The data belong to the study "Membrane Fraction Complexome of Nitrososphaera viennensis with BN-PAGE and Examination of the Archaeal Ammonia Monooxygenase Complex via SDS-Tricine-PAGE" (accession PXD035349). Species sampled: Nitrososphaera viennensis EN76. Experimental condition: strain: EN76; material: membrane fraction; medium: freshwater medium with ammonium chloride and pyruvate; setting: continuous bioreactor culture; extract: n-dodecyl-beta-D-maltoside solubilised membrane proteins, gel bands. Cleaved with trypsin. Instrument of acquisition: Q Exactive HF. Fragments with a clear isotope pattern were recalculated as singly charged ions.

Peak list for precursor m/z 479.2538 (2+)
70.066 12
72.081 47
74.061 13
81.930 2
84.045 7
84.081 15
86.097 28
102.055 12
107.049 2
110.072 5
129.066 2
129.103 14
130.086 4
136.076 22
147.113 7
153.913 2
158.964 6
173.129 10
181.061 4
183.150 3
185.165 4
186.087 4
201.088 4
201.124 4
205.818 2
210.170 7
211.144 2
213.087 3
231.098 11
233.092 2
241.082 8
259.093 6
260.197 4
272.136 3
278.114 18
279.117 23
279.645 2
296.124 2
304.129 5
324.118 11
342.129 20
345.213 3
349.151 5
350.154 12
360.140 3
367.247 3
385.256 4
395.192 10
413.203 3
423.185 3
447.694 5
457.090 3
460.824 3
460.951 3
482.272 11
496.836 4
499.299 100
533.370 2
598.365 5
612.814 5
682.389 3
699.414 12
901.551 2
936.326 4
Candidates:
1. EETVPIRN (prob. 0.90)
Mods: none
Chemical formula: C40H68N12O15
Calculated monoisotopic mass: 956.4927 Da
Mass error: +0.4 ppm
Explained intensity: 56%
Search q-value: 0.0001
From protein: Proteasome subunit beta (psmB1, A0A060HGL0)
Taxon: Nitrososphaera viennensis
Measured neutral mass: 956.493 Da
Ion assignments: 70.066: imm P | 72.081: imm V | 74.061: imm T | 84.045: imm E-H2O | 86.097: imm L/I | 102.055: a1 | 173.129: TV-CO internal | 183.150: PI-CO internal | 201.124: TV internal | 211.144: PI internal | 231.098: a2 | 241.082: b2-H2O | 259.093: b2 | 272.136: y2-NH3 | 342.129: b3-H2O | 360.140: b3 | 367.247: PIR internal | 482.272: y4-NH3 | 499.299: y4 | 598.365: y5 | 682.389: y6-NH3 | 699.414: y6